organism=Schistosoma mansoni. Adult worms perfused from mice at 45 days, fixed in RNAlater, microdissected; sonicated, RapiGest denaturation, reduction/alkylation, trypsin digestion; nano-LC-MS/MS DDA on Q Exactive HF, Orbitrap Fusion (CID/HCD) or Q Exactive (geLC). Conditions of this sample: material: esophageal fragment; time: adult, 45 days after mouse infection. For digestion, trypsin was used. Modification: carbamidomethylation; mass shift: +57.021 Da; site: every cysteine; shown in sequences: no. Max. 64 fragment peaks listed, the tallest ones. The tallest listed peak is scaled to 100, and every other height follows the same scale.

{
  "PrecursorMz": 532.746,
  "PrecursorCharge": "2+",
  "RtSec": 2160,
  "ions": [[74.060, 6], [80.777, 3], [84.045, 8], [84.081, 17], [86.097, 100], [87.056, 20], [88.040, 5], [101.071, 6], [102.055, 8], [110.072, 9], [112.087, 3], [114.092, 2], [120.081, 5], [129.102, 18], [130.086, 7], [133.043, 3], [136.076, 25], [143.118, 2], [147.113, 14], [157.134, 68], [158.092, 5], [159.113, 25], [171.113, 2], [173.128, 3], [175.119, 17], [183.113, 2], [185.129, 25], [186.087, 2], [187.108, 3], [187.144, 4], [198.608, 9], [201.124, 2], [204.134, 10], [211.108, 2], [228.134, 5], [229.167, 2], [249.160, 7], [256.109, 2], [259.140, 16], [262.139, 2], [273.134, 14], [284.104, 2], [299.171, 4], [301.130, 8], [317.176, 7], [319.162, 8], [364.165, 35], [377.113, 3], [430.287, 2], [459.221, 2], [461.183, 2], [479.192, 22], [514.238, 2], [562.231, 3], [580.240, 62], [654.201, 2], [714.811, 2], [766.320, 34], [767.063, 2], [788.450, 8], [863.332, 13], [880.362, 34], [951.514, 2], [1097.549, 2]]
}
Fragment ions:
y1 +K: 147.113
y2 +G: 204.134
y3 +C: 364.165
y4 +D: 479.192
y5 +T: 580.240
y6 +W: 766.320
y7 +N: 880.362
b2 +AL: 185.129
b3 +N: 299.171
y1-H2O: 129.102
y1-NH3: 130.086
y2-NH3: 187.108
y4-H2O: 461.183
y5-H2O: 562.231
y7-NH3: 863.332
a2: 157.134
LN internal: 228.134
NW-CO internal: 273.134
NW internal: 301.130
TDC internal: 377.113
immonium T: 74.060
immonium K-NH3: 84.081
immonium L/I: 86.097
immonium N: 87.056
immonium D: 88.040
immonium C(cam): 133.043
Putative peptide: ALNWTDCGK
P(correct): 99%
Close rivals: none
Theoretical neutral mass: 1063.4757 Da
Bonds covered: 7 of 8
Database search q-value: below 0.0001
Measured neutral mass: 1063.477 Da
Order not fixed by the main ion series: A1-L2